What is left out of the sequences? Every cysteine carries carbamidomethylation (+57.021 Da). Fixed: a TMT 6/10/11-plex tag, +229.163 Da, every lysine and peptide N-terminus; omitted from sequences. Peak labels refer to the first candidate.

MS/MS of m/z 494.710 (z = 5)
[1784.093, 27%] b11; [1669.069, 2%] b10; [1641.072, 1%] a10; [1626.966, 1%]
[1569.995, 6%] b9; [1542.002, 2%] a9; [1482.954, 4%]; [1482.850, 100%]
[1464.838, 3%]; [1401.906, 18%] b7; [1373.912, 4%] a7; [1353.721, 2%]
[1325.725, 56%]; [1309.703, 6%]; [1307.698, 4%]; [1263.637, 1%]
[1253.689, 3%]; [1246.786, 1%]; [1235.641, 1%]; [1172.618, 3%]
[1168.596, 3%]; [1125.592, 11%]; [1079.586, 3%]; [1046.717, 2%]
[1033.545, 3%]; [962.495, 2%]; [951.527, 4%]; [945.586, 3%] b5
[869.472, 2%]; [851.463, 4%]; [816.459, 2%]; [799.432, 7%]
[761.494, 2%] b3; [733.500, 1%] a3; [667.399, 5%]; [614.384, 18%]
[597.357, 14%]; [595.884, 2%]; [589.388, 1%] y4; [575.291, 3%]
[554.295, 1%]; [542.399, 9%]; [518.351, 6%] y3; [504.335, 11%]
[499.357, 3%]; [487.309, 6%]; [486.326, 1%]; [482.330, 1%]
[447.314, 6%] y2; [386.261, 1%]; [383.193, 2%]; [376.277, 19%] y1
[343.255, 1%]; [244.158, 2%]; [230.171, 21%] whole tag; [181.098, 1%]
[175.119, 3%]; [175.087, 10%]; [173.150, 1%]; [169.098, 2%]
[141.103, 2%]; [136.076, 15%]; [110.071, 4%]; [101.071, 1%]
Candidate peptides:
1. KSSPSVKPAVDPAAAK 99%
Modified residues: only the fixed ones; Calculated monoisotopic mass: 2468.5138 Da; Cleavages seen: 10 of 15; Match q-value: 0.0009; Protein: Anamorsin (CIAPIN1, Q6FI81); Protein's organism: Homo sapiens; Precursor neutral mass: 2468.514 Da; Order taken from the database: K1-S3, P4-S5, V6-K7, P8-A9

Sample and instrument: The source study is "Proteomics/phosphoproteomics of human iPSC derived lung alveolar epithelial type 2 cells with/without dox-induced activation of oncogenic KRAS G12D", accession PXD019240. Sampled organism(s): Homo sapiens. Sample details: strain: iPSC line with NKX2-1 GFP and SFTPC tdTomato reporters; material: iPSC-derived alveolar epithelial type 2 cells; genotype: doxycycline-inducible KRAS G12D in AAVS1; extract: whole proteome; tmt mix: doxycycline vs vehicle. Protease: trypsin. Which instrument? Q Exactive HF-X. The software merged each recognised isotope cluster into one peak at charge 1.